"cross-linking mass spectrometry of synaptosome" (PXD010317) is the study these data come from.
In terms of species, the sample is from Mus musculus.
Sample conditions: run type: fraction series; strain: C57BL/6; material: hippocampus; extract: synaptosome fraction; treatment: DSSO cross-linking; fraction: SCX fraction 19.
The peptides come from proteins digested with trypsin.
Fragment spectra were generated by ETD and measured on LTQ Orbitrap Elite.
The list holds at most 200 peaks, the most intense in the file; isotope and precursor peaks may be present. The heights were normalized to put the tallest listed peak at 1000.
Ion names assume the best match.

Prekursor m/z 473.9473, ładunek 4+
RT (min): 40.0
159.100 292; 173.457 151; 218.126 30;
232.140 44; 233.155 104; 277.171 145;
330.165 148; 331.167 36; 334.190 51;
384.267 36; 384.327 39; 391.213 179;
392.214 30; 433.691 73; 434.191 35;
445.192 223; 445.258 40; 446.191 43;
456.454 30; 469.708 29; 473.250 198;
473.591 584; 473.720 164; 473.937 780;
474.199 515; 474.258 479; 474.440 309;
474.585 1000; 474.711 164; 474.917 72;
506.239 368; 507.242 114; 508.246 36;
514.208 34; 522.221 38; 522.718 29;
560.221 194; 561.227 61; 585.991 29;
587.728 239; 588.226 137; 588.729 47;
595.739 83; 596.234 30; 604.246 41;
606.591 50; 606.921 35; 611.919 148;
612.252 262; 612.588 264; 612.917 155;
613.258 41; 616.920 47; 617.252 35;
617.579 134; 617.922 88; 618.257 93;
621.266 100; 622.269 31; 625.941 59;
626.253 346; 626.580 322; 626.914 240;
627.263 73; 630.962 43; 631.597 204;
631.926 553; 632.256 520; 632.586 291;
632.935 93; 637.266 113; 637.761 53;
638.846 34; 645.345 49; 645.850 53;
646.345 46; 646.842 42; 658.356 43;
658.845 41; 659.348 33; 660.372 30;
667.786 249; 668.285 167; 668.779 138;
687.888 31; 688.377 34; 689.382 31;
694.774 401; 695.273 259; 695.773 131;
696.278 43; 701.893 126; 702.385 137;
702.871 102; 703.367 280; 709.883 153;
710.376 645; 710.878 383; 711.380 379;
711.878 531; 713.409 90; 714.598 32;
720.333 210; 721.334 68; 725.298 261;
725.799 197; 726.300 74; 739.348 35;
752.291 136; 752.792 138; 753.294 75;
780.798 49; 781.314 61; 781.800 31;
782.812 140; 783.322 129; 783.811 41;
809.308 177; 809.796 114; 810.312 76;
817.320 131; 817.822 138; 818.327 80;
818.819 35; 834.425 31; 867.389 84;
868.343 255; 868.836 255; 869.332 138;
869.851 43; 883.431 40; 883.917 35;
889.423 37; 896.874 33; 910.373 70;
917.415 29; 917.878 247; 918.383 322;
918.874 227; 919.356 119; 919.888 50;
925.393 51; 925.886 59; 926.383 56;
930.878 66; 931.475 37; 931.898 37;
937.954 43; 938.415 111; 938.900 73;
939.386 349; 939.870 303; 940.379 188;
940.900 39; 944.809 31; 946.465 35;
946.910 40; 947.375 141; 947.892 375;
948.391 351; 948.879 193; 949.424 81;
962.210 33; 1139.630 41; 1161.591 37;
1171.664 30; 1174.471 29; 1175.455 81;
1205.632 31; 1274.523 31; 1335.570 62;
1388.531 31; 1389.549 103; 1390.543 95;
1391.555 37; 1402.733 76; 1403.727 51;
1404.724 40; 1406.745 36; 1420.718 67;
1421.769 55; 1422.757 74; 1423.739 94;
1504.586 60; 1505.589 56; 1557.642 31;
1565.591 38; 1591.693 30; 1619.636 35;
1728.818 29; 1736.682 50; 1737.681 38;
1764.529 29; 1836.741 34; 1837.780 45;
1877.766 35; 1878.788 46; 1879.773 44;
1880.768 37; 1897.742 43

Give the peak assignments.
y2 232.14
z1 159.10
z3 330.17
z4 445.19
z5 560.22
z9++ 514.21
z10++ 587.73
z11++ 637.27
z12 1388.53
z12++ 694.77
z13++ 752.29
z14++ 780.80
z15++ 809.31
c2 277.17
c3 334.19
c4 391.21
c5 506.24
c7 720.33
c9++ 469.71
c12++ 667.79
c13++ 725.30
c14++ 782.81
c16++ 868.34
z5+H 561.23
z10+H 1175.46
z11+H 1274.52
z12+H 1389.55
z13+H 1504.59
precursor+++ 631.60
z3 iso1 331.17
c4 iso1 392.21
z4 iso1 446.19
c5 iso1 507.24
c5 iso2 508.25
z10++ iso1 588.23
z10++ iso2 588.73
c12++ iso1 668.29
z12++ iso1 695.27
z12++ iso2 695.77
z12++ iso3 696.28
c7 iso1 721.33
c13++ iso1 725.80
c13++ iso2 726.30
z13++ iso1 752.79
z13++ iso2 753.29
z12+H iso1 1390.54
z12+H iso2 1391.56
z13+H iso1 1505.59

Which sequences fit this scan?
KMGGDDVM[Oxidation]AC[Carbamidomethyl]VHDDNGR - near certain

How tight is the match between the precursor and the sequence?
Theoretical m/z = 473.9476, thus error = -0.5 ppm.